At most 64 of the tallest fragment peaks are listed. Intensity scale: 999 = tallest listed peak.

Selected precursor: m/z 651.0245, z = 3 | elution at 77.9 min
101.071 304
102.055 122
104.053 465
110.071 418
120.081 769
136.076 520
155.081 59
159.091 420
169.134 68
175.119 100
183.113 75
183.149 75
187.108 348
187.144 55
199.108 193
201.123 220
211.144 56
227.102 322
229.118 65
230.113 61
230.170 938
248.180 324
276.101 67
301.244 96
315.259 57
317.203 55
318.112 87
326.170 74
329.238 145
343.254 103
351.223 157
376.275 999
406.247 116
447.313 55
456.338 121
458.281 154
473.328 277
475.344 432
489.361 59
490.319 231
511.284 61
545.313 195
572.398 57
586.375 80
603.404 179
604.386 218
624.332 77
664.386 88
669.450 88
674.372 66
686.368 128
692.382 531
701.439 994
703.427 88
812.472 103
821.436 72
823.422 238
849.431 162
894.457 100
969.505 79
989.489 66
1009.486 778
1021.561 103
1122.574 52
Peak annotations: y1 (376.275), y4 (701.439), tag ion (230.170), b7 (1009.486), immonium F (120.081), b4 (692.382), immonium M (104.053), y2 (475.344), internal-PE (227.102), immonium Q (101.071), b5 (823.422), internal-DI-CO (201.123), y3 (604.386), b3 (545.313), internal-PE-CO (199.108), y4++ (351.223), b2 (458.281), b1 (329.238), immonium E (102.055), y5-H2O++ (406.247), y5-NH3 (812.472), b6 (894.457), a1 (301.244), a4 (664.386), internal-MAD (318.112), y3-H2O (586.375), internal-PEV (326.170), b4-H2O (674.372), internal-DI (229.118), b8 (1122.574)
Potential peptides:
  [+229.1629]-VESFMADIQPEVK[+229.1629] (confidence 99%)
Mods: a TMT 6/10/11-plex tag on the N-terminus and a TMT 6/10/11-plex tag on K13
Calculated monoisotopic mass: 1950.0538 Da
Cleavages seen: 12 of 12
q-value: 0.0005
Protein match: Translationally-controlled tumor protein homolog (TPT1, A0A669E4T6)
Location: 109-121
Organism: Oreochromis niloticus
Observed mass: 1950.052 Da
Order not shown by the fragments: none

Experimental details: This one is from Oreochromis niloticus niloticus. Sample conditions: fraction: 10. The digesting enzyme was trypsin. The measurements used Q Exactive as the mass spectrometer and HCD for fragmentation.